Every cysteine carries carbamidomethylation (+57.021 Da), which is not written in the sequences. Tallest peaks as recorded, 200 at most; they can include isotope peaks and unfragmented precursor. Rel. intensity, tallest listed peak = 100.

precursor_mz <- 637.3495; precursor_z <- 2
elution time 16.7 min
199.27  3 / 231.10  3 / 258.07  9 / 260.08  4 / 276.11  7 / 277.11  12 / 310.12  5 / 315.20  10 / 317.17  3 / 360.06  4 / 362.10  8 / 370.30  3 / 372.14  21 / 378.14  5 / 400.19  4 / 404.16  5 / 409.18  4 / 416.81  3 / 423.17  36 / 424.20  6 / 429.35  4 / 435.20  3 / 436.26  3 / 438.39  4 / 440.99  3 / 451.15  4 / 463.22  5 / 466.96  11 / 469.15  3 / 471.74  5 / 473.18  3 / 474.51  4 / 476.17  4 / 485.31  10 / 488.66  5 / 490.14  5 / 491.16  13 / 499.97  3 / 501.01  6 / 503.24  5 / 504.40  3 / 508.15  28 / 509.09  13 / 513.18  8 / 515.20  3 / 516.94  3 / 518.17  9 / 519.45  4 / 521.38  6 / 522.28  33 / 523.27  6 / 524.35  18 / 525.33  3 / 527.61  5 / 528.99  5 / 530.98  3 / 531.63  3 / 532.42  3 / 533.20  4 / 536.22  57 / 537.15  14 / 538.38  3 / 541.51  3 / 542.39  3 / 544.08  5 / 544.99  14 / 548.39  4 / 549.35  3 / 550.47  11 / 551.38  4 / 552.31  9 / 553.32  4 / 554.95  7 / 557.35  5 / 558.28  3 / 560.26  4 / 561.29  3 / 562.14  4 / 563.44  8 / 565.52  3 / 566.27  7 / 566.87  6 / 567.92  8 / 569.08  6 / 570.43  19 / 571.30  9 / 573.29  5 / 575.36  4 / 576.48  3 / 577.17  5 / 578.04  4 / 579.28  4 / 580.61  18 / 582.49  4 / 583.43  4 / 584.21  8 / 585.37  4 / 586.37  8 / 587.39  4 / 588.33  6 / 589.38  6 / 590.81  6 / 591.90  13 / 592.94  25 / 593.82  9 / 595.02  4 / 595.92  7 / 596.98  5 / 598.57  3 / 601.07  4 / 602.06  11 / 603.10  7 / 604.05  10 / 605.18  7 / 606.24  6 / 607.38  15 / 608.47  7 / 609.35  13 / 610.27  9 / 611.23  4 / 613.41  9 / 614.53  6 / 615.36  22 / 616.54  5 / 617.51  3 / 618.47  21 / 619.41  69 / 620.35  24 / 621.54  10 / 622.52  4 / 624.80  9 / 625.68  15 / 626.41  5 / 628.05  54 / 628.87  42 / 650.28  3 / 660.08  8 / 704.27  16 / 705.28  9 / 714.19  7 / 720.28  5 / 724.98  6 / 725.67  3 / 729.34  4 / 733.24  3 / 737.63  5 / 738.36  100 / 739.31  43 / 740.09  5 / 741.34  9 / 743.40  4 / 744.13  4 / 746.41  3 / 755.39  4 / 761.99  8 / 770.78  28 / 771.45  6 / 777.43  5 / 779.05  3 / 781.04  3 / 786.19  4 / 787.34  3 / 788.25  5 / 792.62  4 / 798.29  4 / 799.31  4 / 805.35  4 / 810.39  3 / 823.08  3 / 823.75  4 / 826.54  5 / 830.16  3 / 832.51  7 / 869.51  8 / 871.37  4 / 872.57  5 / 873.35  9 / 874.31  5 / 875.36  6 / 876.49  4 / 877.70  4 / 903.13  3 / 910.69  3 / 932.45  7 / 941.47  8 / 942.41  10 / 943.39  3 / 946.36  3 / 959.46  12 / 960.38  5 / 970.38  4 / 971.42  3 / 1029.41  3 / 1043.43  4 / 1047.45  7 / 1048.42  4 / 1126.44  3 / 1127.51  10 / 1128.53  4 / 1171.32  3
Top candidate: LLDGHPAPASPAK (99%)
Chemical formula: C57H92N16O17 | Calculated monoisotopic mass: 1272.6826 Da | Error: +1.4 ppm | Explained intensity: 29% | Cleavages seen: 7 of 12 | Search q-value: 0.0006 | From protein: Transmembrane protein 176B (Tmem176b, Q9R1Q6) | Residues: 244-256 | Organism: Mus musculus | Observed mass: 1272.684 Da
Interpreted peaks: 315.20 = y3; 466.96 = y10^2+; 473.18 = y5; 508.15 = a5; 518.17 = b5-H2O; 524.35 = y11^2+; 536.22 = b5; 537.15 = b5 isotope; 552.31 = y6-H2O; 570.43 = y6; 571.30 = y6 isotope; 615.36 = b6-H2O; 616.54 = b6-H2O isotope; 628.05 = parent-H2O^2+; 704.27 = b7; 705.28 = b7 isotope; 738.36 = y8; 739.31 = y8 isotope; 932.45 = y10; 941.47 = b10-H2O; 959.46 = b10; 960.38 = b10 isotope; 1047.45 = y11; 1048.42 = y11 isotope; 1127.51 = b12; 1128.53 = b12 isotope

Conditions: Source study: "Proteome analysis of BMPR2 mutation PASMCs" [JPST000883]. The biological material was derived from Mus musculus. The study examines how deleting PERK changes the proteome of pulmonary artery smooth muscle cells carrying a BMPR2 mutation under hypoxia. Cells with conditional PERK knockout are compared with PERK-intact cells, all under hypoxia. Conditions of this sample: material: pulmonary artery smooth muscle cells; genotype: BMPR2 mutant, PERK conditional knockout; treatment: hypoxia. The digesting enzyme was trypsin. For these measurements the instrument was Orbitrap Fusion ETD. Fragment tolerance: 0.5 m/z.